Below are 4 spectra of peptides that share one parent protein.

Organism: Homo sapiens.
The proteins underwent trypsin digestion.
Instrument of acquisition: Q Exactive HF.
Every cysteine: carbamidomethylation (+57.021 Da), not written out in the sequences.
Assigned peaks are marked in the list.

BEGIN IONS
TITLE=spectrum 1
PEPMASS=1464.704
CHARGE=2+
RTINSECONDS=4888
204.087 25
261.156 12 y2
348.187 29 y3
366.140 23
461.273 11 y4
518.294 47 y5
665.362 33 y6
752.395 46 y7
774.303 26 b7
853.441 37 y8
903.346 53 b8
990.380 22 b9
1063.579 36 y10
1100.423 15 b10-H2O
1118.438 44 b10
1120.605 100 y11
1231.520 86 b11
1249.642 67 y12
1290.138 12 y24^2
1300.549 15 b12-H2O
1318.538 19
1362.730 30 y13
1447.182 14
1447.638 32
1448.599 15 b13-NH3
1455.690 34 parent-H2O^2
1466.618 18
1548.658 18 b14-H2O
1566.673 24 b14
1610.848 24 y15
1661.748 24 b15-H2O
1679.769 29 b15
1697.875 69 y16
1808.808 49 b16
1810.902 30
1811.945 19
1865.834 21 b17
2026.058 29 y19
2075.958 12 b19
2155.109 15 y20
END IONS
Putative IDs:
1. FSDEGTHESQISFTIEGPLTSFGLSNK, high, 99%

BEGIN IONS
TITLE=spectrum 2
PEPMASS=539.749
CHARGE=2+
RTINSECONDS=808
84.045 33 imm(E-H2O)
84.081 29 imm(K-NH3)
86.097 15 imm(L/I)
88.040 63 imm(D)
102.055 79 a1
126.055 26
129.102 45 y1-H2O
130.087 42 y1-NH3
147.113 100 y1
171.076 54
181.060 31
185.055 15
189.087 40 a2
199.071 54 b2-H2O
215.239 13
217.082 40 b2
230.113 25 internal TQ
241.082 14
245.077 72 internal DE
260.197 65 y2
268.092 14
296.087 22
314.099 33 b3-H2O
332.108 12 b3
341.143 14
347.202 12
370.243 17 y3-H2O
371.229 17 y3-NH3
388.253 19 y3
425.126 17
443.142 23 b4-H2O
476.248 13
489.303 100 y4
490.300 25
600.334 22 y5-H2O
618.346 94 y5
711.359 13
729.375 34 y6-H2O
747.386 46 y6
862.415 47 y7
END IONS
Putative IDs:
1. ESDEETQIK, high, 99%

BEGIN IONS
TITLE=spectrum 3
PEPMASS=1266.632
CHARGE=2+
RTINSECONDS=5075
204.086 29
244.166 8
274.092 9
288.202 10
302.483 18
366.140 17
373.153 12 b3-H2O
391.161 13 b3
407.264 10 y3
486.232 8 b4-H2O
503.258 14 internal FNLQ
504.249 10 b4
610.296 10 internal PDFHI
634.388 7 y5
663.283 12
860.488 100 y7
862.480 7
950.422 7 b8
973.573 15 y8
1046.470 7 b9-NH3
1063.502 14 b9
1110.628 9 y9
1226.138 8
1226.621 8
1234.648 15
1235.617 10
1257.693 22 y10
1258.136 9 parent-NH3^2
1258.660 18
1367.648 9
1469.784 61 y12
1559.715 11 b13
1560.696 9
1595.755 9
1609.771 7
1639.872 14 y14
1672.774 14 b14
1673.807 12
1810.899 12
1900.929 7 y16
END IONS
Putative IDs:
1. EFNLQNM(ox)GLPDFHIPENLFLK, high, 99%

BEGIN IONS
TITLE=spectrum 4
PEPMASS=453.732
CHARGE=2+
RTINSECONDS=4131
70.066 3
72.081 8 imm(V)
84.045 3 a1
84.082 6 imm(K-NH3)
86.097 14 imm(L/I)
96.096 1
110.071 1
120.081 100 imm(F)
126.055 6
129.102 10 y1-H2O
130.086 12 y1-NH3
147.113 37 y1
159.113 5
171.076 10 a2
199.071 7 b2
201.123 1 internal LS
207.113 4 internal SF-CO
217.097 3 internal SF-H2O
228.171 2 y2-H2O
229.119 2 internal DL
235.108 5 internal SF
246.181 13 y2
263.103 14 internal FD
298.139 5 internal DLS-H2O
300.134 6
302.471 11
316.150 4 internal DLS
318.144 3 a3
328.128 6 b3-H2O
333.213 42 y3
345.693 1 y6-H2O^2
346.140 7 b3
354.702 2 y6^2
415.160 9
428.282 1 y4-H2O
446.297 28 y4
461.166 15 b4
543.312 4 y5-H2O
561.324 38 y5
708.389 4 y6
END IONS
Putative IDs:
1. (pyro)-QSFDLSVK, high, 99%

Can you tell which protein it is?
Apolipoprotein B-100 (APOB, P04114).